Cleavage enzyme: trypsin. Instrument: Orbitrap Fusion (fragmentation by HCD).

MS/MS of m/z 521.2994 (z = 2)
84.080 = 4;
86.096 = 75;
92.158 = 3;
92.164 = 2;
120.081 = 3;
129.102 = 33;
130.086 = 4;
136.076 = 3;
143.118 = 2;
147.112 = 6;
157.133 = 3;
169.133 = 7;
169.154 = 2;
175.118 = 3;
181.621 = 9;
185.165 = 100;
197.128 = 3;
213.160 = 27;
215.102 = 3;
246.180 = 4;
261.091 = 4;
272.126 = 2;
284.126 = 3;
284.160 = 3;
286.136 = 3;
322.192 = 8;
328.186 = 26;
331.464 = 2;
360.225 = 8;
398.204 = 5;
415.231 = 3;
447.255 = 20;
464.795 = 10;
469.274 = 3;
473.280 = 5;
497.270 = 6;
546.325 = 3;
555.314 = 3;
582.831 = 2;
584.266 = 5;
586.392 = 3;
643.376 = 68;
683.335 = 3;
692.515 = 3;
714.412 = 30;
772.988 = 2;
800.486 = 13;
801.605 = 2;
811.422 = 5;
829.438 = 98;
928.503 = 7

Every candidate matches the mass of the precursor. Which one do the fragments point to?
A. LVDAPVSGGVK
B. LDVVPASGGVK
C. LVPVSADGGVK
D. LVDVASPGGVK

A, namely LVDAPVSGGVK.

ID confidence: almost certain
Labelled peaks: [(84.080, "imm(K-17)"), (86.096, "imm(L/I)"), (129.102, "y1-18"), (130.086, "y1-17"), (147.112, "y1"), (169.133, "int(PV-28)"), (185.165, "a2"), (197.128, "int(PV)"), (213.160, "b2"), (215.102, "int(VD)"), (246.180, "y2"), (284.126, "int(DAP)"), (284.160, "int(PVS)"), (322.192, "y7(2+)"), (328.186, "b3"), (360.225, "y4"), (398.204, "int(PVSGG)"), (447.255, "y5"), (497.270, "int(PVSGGV)"), (546.325, "y6"), (643.376, "y7"), (714.412, "y8"), (811.422, "y9-18"), (829.438, "y9"), (928.503, "y10")]